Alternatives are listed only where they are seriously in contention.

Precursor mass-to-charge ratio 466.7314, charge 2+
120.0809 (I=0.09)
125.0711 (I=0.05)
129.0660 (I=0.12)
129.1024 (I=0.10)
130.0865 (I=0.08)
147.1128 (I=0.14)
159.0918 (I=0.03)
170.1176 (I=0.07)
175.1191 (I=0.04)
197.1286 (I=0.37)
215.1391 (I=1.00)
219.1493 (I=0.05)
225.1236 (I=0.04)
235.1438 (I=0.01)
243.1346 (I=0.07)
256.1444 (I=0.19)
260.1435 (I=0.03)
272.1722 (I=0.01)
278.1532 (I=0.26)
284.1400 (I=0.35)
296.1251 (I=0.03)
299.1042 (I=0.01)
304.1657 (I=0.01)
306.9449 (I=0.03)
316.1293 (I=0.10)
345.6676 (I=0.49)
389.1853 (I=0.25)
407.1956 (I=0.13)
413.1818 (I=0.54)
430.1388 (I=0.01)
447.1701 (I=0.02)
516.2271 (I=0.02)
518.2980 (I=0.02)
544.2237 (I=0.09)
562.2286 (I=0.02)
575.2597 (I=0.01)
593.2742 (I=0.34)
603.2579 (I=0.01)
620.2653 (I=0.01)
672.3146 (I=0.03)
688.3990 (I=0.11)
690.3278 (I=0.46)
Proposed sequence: EIPWEMK (99%)
PTMs: none
Chemical formula: C43H65N9O12S
Theoretical neutral mass: 931.4473 Da
Cleavages seen: 5 of 6
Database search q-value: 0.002
Order not shown by the fragments: E1-I2
Ions assigned:
129.1024	y(1)-H2O
130.0865	y(1)-NH3
147.1128	y(1)
159.0918	Imm-W
215.1391	a(2)
225.1236	b(2)-H2O
243.1346	b(2)
256.1444	PW-CO internal
260.1435	y(2)-H2O
278.1532	y(2)
284.1400	PW internal
316.1293	WE internal
345.6676	y(5)++
389.1853	y(3)-H2O
407.1956	y(3)
413.1818	PWE internal
447.1701	WEM internal
544.2237	PWEM internal
575.2597	y(4)-H2O
593.2742	y(4)
672.3146	y(5)-H2O
690.3278	y(5)

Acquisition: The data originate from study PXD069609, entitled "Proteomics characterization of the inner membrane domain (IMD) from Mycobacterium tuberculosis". Sample source (organism): Mycobacterium tuberculosis TBR27. Membrane fractions pelleted, SDS-PAGE short run, in-gel trypsin digestion; nanoLC on C18 column, 150 min gradient, Q Exactive DDA, HCD. Experimental condition: material: inner membrane domain fraction; medium: Middlebrook 7H9 with OADC. Proteolytic enzyme: trypsin. These spectra were measured on Q Exactive.